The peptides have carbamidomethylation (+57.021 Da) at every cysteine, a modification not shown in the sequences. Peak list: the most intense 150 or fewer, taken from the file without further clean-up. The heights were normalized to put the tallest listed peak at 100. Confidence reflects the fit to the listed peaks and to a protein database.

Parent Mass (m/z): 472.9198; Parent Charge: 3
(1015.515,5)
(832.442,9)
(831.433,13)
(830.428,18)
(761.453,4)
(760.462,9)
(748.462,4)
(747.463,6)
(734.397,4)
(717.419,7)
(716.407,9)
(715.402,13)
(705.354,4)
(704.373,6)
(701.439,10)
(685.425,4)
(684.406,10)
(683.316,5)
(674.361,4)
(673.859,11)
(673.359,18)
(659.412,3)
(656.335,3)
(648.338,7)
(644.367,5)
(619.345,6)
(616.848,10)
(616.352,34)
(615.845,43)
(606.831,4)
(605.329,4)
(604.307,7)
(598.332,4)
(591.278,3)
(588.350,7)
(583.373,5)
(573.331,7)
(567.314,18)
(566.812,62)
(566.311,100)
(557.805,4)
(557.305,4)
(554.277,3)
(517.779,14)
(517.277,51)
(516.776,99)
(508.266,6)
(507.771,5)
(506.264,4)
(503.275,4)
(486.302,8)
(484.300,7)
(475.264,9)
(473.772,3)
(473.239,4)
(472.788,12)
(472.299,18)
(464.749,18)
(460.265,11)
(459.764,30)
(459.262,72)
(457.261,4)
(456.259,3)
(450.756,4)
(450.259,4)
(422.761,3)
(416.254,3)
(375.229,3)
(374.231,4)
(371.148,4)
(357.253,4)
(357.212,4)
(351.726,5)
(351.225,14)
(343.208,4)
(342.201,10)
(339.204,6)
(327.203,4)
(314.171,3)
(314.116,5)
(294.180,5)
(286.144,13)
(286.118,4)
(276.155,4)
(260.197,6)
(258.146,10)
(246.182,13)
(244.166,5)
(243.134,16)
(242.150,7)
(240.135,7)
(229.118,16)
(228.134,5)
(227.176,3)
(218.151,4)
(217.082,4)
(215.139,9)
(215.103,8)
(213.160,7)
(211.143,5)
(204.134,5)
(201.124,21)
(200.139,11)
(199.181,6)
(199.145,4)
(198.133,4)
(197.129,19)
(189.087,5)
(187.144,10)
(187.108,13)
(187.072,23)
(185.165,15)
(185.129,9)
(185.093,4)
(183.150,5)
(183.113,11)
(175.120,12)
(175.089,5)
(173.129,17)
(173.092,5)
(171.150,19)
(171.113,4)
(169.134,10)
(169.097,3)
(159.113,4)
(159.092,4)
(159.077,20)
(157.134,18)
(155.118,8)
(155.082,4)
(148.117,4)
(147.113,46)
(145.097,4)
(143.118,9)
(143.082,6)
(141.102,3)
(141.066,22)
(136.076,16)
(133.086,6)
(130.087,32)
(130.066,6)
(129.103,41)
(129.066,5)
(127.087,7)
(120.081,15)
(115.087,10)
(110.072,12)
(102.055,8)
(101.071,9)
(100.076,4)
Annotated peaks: 175.120 [y1 +R] | 701.439 [y6] | 351.225 [y6^2] | 459.262 [y8^2 +SE] | 516.776 [y9^2 +D] | 566.311 [y10^2 +V] | 615.845 [y11^2 +V] | 673.359 [y12^2 +D] | 187.072 [b2 +AD] | 286.144 [b3 +V] | 484.300 [y4-NH3] | 583.373 [y5-NH3] | 450.259 [y8-H2O^2] | 1015.515 [y9-NH3] | 507.771 [y9-H2O^2] | 508.266 [y9-NH3^2] | 557.305 [y10-H2O^2] | 159.077 [a2] | 258.146 [a3] | 314.171 [int DVV] | 102.055 [imm(E)] | 351.726 [y6^2 isotope] | 450.756 [y8-H2O^2 isotope] | 459.764 [y8^2 isotope] | 460.265 [y8^2 2nd isotope] | 517.277 [y9^2 isotope] | 517.779 [y9^2 2nd isotope] | 557.805 [y10-H2O^2 isotope] | 566.812 [y10^2 isotope] | 567.314 [y10^2 2nd isotope] | 616.352 [y11^2 isotope] | 673.859 [y12^2 isotope] | 674.361 [y12^2 2nd isotope]
Sequence: ADVVDSETVVRAR
Conf.: very strong, 99%
Mods: none; Precursor mass error: +0.5 ppm; Bonds covered: 7 of 12; Source protein: Epithelial splicing regulatory protein 2 (ESRP2, Q9H6T0); Residues: 250-262; Precursor neutral mass: 1415.738 Da

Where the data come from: Species sampled: Homo sapiens. The sample: method: Q Exactive, LC-MS/MS. Digestion was done with trypsin. The fragments were produced by HCD.